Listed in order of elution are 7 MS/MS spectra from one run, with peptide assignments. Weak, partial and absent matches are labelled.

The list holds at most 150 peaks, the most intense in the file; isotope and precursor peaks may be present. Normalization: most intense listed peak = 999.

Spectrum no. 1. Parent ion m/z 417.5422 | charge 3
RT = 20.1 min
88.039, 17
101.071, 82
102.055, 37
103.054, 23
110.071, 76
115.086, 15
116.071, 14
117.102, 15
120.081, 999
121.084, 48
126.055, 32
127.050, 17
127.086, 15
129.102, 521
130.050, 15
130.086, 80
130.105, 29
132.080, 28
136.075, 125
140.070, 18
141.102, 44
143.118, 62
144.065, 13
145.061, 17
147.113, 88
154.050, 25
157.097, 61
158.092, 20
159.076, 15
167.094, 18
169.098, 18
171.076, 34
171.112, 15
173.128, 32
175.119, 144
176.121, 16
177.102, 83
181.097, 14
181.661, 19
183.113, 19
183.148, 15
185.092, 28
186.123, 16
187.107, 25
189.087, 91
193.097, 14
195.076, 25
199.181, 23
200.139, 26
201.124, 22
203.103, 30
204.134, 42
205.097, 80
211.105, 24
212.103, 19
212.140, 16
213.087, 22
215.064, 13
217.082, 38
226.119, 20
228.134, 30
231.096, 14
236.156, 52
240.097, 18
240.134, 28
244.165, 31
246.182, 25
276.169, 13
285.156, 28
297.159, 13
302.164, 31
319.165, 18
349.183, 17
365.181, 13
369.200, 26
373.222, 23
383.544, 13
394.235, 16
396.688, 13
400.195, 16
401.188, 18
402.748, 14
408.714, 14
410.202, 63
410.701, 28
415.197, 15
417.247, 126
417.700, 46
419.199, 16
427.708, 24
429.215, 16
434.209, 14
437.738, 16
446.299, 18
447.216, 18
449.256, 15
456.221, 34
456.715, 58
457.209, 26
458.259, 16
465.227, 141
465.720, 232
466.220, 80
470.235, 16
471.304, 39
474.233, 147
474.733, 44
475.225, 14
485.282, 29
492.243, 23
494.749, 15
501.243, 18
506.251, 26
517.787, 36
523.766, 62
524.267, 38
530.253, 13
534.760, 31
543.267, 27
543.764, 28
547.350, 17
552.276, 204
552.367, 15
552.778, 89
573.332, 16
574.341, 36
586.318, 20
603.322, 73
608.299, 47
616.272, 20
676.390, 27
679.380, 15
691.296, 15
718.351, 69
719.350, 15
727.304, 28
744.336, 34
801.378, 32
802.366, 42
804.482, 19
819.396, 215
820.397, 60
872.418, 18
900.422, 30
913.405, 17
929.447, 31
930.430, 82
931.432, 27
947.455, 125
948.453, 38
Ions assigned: 147.113 -> y1 +K, 319.165 -> y2 +D[Carbamidomethyl], 447.216 -> y3 +Q, 603.322 -> y4 +R, 302.164 -> y4++, 718.351 -> y5 +D, 819.396 -> y6 +T, 410.202 -> y6++, 947.455 -> y7 +Q, 474.233 -> y7++, 523.766 -> y8++ +V, 552.276 -> y9++ +G, 205.097 -> b2 +FG, 129.102 -> y1-H2O, 130.086 -> y1-NH3, 802.366 -> y6-NH3, 929.447 -> y7-H2O, 930.430 -> y7-NH3, 465.227 -> y7-H2O++, 465.720 -> y7-NH3++, 543.267 -> y9-H2O++, 543.764 -> y9-NH3++, 415.197 -> b4-NH3, 177.102 -> a2, 276.169 -> a3, 157.097 -> int. GV, 189.087 -> int. TD-CO, 200.139 -> int. VQ-CO, 217.082 -> int. TD, 228.134 -> int. VQ, 285.156 -> int. GVQ, 400.195 -> int. DRQ, 501.243 -> int. QTDR, 88.039 -> imm D, 101.071 -> imm Q, 120.081 -> imm F, 121.084 -> imm F iso1, 130.105 -> y1-H2O iso1, 410.701 -> y6++ iso1, 466.220 -> y7-NH3++ iso1, 474.733 -> y7++ iso1, 524.267 -> y8++ iso1, 552.778 -> y9++ iso1, 719.350 -> y5 iso1, 820.397 -> y6 iso1, 931.432 -> y7-NH3 iso1, 948.453 -> y7 iso1
Possible identities:
- FGVQTDRQD[Carbamidomethyl]K (prob. 75%)

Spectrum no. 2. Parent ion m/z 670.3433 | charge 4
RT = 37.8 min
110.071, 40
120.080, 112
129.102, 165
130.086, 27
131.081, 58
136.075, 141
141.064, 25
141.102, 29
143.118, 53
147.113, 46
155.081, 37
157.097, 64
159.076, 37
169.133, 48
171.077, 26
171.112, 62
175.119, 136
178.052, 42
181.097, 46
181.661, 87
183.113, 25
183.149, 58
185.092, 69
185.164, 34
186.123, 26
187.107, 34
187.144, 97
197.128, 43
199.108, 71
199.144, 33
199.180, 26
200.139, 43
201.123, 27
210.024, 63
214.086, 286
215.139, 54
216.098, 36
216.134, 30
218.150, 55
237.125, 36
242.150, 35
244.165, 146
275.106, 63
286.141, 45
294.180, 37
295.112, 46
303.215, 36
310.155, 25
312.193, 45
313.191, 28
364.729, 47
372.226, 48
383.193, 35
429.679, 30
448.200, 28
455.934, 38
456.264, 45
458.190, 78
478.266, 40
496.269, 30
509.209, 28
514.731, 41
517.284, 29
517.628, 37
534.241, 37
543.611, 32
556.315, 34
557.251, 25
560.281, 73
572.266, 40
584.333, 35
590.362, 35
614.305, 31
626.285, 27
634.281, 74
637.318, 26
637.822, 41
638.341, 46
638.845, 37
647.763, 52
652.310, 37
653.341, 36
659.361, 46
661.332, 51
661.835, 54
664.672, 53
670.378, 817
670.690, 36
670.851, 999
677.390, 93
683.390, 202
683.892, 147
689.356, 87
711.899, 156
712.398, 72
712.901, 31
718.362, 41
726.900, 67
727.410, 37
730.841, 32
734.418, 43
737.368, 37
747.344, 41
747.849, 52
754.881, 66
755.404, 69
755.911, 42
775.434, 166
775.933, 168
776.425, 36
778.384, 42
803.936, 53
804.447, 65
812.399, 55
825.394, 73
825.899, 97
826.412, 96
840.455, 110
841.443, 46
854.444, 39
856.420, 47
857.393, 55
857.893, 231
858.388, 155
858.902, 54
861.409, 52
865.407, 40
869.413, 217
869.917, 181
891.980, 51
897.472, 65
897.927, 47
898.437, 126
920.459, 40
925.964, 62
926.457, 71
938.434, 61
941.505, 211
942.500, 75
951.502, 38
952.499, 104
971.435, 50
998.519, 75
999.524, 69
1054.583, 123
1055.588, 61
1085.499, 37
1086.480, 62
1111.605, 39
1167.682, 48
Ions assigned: 175.119 -> y1 +R, 303.215 -> y2 +K, 590.362 -> y5 +SSL, 677.390 -> y6 +S, 840.455 -> y7 +Y, 941.505 -> y8 +T, 1054.583 -> y9 +L, 1167.682 -> y10 +L, 584.333 -> y10++, 683.390 -> y12++ +PT, 455.934 -> y12+++, 726.900 -> y13++ +S, 775.434 -> y14++ +P, 517.284 -> y14+++, 171.112 -> b1 +[Carbamidomethyl]-I, 242.150 -> b4++ +PSK, 514.731 -> b9++, 869.413 -> b16++, 200.139 -> y3-NH3++, 747.344 -> b14-H2O++, 143.118 -> a1, 286.141 -> int. TPS, 294.180 -> int. PTL-H2O, 312.193 -> int. PTL, 383.193 -> int. TPSP, 136.075 -> imm Y, 683.892 -> y12++ iso1, 747.849 -> b14-H2O++ iso1, 775.933 -> y14++ iso1, 869.917 -> b16++ iso1, 942.500 -> y8 iso1, 1055.588 -> y9 iso1
Possible identities:
- [Carbamidomethyl]-IPSKDEDADTPSPTLLTYSSSLKR (prob. 30%)

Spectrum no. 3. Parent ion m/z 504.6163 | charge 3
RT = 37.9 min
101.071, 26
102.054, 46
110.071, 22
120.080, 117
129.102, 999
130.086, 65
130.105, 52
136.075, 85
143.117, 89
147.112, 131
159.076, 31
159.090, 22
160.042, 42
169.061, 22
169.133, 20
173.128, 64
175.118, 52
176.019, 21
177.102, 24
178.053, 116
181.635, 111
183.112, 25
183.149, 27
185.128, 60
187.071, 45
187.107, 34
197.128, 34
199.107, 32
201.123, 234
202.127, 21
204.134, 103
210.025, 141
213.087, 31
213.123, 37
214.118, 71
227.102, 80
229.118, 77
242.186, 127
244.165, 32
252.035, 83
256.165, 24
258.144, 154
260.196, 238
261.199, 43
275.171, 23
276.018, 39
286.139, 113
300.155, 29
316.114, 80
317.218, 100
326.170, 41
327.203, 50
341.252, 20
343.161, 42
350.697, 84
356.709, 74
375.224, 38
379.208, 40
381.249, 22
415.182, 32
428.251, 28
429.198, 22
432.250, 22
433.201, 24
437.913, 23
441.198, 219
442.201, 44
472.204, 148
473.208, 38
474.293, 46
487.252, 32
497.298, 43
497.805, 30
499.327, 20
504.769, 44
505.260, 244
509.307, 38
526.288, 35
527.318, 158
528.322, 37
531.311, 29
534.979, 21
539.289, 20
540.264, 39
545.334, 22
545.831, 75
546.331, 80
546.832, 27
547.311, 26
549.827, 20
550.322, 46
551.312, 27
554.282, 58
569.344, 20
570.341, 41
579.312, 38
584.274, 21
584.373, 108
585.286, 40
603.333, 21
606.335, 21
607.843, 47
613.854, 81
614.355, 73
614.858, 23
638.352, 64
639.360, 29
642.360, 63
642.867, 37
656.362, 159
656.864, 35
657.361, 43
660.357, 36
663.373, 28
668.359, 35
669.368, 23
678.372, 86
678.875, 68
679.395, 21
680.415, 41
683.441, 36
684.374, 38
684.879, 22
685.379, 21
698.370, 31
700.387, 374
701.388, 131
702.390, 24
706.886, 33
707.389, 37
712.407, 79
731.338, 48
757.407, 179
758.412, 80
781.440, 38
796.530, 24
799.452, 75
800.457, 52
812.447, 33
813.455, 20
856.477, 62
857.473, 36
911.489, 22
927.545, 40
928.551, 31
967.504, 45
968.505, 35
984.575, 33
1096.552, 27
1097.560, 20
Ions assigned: 147.112 -> y1 +K, 260.196 -> y2 +I, 375.224 -> y3 +D, 474.293 -> y4 +V, 603.333 -> y5 +E, 700.387 -> y6 +P, 350.697 -> y6++, 799.452 -> y7 +V, 927.545 -> y8 +K, 613.854 -> y11++ +GEI, 678.372 -> y12++ +E, 286.139 -> b2 +[Carbamidomethyl]-VE, 343.161 -> b3 +G, 472.204 -> b4 +E, 585.286 -> b5 +I, 812.447 -> b7 +KV, 130.086 -> y1-NH3, 242.186 -> y2-H2O, 781.440 -> y7-H2O, 129.102 -> a1, 258.144 -> a2, 300.155 -> int. GEI, 316.114 -> int. EGE, 326.170 -> int. VPE, 341.252 -> int. IKV, 428.251 -> int. GEIK, 429.198 -> int. EGEI, 441.198 -> int. PEVD, 554.282 -> int. PEVDI, 102.054 -> imm E, 130.105 -> a1 iso1, 261.199 -> y2 iso1, 442.201 -> int. PEVD iso1, 473.208 -> b4 iso1, 614.355 -> y11++ iso1, 614.858 -> y11++ iso2, 678.875 -> y12++ iso1, 701.388 -> y6 iso1, 702.390 -> y6 iso2, 800.457 -> y7 iso1, 813.455 -> b7 iso1, 928.551 -> y8 iso1
Possible identities:
- [Carbamidomethyl]-VEGEIKVPEVDIK (prob. 55%)
- VEGE[Carbamidomethyl]IKVPEVDIK (prob. 15%)

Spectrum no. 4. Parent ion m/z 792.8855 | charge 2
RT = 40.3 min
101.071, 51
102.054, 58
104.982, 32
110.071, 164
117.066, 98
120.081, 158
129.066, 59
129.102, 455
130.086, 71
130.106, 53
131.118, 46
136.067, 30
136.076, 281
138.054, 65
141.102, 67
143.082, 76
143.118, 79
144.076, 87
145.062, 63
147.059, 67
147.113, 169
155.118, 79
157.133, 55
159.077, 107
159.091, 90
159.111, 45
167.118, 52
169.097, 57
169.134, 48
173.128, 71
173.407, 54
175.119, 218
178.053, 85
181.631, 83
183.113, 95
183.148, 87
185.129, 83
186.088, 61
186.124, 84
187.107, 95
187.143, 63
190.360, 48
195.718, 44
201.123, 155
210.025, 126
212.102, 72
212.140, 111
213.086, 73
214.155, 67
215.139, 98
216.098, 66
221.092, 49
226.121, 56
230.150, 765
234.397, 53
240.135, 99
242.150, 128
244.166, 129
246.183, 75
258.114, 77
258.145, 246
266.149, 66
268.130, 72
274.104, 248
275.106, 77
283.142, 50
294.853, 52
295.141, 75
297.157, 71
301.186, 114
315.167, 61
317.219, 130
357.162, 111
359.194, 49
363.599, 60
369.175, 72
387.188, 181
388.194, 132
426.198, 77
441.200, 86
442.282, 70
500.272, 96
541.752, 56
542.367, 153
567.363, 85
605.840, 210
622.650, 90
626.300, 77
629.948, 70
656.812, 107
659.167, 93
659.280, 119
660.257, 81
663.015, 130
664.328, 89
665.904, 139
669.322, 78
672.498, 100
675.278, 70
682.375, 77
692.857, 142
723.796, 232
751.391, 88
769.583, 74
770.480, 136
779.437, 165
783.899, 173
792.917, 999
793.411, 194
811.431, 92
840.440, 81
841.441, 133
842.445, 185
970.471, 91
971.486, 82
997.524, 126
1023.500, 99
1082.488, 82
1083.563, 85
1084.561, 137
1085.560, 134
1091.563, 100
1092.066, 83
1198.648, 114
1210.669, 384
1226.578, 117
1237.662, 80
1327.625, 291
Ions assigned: 147.113 -> y1 +K, 246.183 -> y2 +V, 317.219 -> y3 +A, 567.363 -> y5 +HL, 811.431 -> y7 +ED, 997.524 -> y8 +W, 1226.578 -> y10 +ND, 1327.625 -> y11 +T, 664.328 -> y11++, 145.062 -> b1 +[Carbamidomethyl]-S, 258.145 -> b2 +L, 359.194 -> b3 +T, 129.102 -> y1-H2O, 130.086 -> y1-NH3, 240.135 -> b2-H2O, 117.066 -> a1, 230.150 -> a2, 102.054 -> imm E, 110.071 -> imm H, 159.091 -> imm W, 130.106 -> y1-H2O iso1
Possible identities:
- [Carbamidomethyl]-SLTNDWEDHLAVK (prob. 85%)
Mods: carbamidomethylation on the N-terminus | Elemental formula: C69H105N19O24 | Bonds covered: 9 of 12 | Residues whose order the peaks leave open: N4-D5, E7-D8, H9-L10

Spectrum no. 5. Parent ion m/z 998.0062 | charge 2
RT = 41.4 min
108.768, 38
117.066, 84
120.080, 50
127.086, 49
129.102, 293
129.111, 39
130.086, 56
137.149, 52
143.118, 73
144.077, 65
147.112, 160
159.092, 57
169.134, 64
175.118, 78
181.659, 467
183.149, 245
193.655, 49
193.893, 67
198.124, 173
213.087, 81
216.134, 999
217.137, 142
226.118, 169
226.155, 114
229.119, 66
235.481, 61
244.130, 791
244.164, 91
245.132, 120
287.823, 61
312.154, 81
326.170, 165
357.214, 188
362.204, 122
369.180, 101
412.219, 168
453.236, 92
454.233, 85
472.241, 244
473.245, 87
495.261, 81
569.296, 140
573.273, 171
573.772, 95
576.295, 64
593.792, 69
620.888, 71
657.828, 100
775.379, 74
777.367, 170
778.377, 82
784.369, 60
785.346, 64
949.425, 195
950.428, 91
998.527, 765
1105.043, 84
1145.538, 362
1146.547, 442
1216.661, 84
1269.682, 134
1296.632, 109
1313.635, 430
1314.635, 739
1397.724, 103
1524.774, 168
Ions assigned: 147.112 -> y1 +K, 362.204 -> y4 +SGA, 576.295 -> y6 +VD, 777.367 -> y8 +SN, 949.425 -> y10 +GD, 1145.538 -> y12 +PV, 573.273 -> y12++, 1313.635 -> y14 +PA, 244.130 -> b2 +[Carbamidomethyl]-SV, 357.214 -> b3 +I, 472.241 -> b4 +D, 569.296 -> b5 +P, 129.102 -> y1-H2O, 130.086 -> y1-NH3, 226.118 -> b2-H2O, 454.233 -> b4-H2O, 117.066 -> a1, 216.134 -> a2, 213.087 -> int. DP, 229.119 -> int. ID, 326.170 -> int. IDP, 369.180 -> int. PVGD, 217.137 -> a2 iso1, 245.132 -> b2 iso1, 473.245 -> b4 iso1, 573.772 -> y12++ iso1, 778.377 -> y8 iso1, 950.428 -> y10 iso1, 1146.547 -> y12 iso1
Possible identities:
- [Carbamidomethyl]-SVIDPIPAPVGDSNVDSGAK (prob. 70%)

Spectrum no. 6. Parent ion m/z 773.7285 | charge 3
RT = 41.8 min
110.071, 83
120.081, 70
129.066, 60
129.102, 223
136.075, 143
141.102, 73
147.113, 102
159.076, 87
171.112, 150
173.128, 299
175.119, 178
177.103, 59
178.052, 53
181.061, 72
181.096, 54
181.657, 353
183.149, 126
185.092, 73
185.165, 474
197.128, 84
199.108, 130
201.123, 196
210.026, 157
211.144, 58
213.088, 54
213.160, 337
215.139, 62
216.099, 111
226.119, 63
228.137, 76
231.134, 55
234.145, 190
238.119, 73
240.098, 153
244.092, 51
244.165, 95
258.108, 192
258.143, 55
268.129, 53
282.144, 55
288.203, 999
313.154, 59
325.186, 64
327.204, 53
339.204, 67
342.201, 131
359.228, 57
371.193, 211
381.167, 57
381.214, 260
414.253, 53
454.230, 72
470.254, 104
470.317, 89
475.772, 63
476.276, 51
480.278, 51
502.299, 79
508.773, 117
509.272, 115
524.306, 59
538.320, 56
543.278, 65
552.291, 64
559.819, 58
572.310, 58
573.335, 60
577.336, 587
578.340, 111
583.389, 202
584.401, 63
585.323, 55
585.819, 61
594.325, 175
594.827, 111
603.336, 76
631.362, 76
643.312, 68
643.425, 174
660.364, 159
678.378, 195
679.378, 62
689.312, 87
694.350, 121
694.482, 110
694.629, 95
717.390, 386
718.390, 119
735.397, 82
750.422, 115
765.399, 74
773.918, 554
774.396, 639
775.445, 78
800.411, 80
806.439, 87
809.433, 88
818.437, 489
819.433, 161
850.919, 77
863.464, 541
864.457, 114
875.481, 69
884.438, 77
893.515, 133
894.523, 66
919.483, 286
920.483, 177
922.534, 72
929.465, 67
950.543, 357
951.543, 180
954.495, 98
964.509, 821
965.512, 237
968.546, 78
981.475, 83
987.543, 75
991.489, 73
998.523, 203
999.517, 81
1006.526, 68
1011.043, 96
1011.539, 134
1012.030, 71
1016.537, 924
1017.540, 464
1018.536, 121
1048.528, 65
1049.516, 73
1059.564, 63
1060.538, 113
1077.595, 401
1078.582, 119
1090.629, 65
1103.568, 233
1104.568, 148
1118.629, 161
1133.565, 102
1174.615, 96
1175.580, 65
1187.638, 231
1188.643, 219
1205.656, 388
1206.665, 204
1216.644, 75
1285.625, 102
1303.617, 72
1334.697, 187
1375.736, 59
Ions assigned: 175.119 -> y1 +R, 288.203 -> y2 +I, 502.299 -> y4 +VD, 573.335 -> y5 +A, 660.364 -> y6 +S, 717.390 -> y7 +G, 818.437 -> y8 +T, 919.483 -> y9 +T, 1016.537 -> y10 +P, 508.773 -> y10++, 1103.568 -> y11 +S, 552.291 -> y11++, 1174.615 -> y12 +A, 201.123 -> b2 +TV, 470.317 -> b4 +IR, 583.389 -> b5 +L, 991.489 -> b9, 1048.528 -> b10 +G, 1303.617 -> b13 +PAS, 998.523 -> y10-H2O, 543.278 -> y11-H2O++, 954.495 -> y20-H3PO4++, 1011.043 -> y21-H3PO4++, 893.515 -> b9-H3PO4, 950.543 -> b10-H3PO4, 475.772 -> b10-H3PO4++, 524.306 -> b11-H3PO4++, 1118.629 -> b12-H3PO4, 559.819 -> b12-H3PO4++, 1205.656 -> b13-H3PO4, 1285.625 -> b13-H2O, 603.336 -> b13-H3PO4++, 643.312 -> b13-H2O++, 173.128 -> a2, 216.099 -> int. GSA, 226.119 -> int. GPA, 258.143 -> int. SAV, 454.230 -> int. PASPT, 476.276 -> b10-H3PO4++ iso1, 509.272 -> y10++ iso1, 718.390 -> y7 iso1, 819.433 -> y8 iso1, 894.523 -> b9-H3PO4 iso1, 920.483 -> y9 iso1, 951.543 -> b10-H3PO4 iso1, 1011.539 -> y21-H3PO4++ iso1, 1017.540 -> y10 iso1, 1018.536 -> y10 iso2, 1104.568 -> y11 iso1, 1206.665 -> b13-H3PO4 iso1
Possible identities:
- TVIRLPS[Phospho]GSGPASPTTGSAVDIR (prob. 70%)
- TVIRLPSGS[Phospho]GPASPTTGSAVDIR (prob. 25%)

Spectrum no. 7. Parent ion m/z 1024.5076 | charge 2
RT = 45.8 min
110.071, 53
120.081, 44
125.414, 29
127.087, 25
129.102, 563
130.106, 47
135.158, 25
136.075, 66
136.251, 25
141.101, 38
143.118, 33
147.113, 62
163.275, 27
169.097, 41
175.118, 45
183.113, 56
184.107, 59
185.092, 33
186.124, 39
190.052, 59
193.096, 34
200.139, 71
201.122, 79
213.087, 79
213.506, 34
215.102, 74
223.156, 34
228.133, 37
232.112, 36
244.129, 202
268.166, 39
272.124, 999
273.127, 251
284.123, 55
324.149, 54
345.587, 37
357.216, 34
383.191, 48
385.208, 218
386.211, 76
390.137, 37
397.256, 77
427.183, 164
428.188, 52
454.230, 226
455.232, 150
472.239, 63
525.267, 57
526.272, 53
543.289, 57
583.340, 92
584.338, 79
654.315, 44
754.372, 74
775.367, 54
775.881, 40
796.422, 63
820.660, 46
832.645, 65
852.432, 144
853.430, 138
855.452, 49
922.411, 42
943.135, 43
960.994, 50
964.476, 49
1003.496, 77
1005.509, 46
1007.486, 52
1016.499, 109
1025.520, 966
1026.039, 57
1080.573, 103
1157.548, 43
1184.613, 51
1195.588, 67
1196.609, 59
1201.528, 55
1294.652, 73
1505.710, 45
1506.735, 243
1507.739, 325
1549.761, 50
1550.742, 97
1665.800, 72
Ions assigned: 147.113 -> y1 +K, 397.256 -> y3 +HL, 583.340 -> y4 +W, 852.432 -> y7 +GPD, 272.124 -> b2 +[Carbamidomethyl]-VD, 385.208 -> b3 +I, 472.239 -> b4 +S, 454.230 -> b4-H2O, 525.267 -> b5-H2O, 129.102 -> a1, 244.129 -> a2, 357.216 -> a3, 141.101 -> int. AP-CO, 169.097 -> int. AP, 183.113 -> int. IS-H2O, 185.092 -> int. PD-CO, 200.139 -> int. VQ-CO, 201.122 -> int. IS, 213.087 -> int. PD, 215.102 -> int. DV, 228.133 -> int. VQ, 284.123 -> int. APD, 383.191 -> int. APDV, 427.183 -> int. PDVD, 110.071 -> imm H, 130.106 -> a1 iso1, 273.127 -> b2 iso1, 386.211 -> b3 iso1, 428.188 -> int. PDVD iso1, 853.430 -> y7 iso1
Possible identities:
- [Carbamidomethyl]-VDISAPDVDVQGPDWHLK (prob. 35%)

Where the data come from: Species: Mus musculus. Sample conditions: material: keratinocytes; genotype: Cre-inducible TurboID-MAP3K1 transgenic. Proteolytic enzyme: trypsin. Precursors were fragmented using HCD; instrument: Orbitrap Eclipse.